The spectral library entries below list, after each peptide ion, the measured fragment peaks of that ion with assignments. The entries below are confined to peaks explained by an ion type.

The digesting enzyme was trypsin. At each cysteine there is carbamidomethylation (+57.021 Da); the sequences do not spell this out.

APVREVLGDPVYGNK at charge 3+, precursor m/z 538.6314
261.162	15	y2
318.172	14	y3
335.139	12	internal-YGN
424.272	15	b4
464.220	17	y4-NH3
481.248	100	y4
482.273	23	internal-PVRE
525.317	13	a5
531.263	12	internal-PVYGN
553.315	32	b5
580.313	40	y5
581.345	12	internal-PVREV
652.379	25	b6
677.364	34	y6
822.492	13	b8
849.418	17	y8
937.507	39	b9
Assignment confidence: near certain

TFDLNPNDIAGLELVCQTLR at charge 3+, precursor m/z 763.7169
389.245	8	y3
440.214	8	internal-DLNP
517.300	17	y4
573.276	6	b5-H2O
574.240	8	b5-NH3
591.271	23	b5
677.336	100	y5
776.407	87	y6
889.494	70	y7
917.405	17	b8
1000.516	10	y8-H2O
1012.475	10	b9-H2O
1018.523	50	y8
1030.489	8	b9
1101.517	8	b10
1158.545	18	b11
1188.650	36	y10
1259.691	24	y11
Assignment confidence: near certain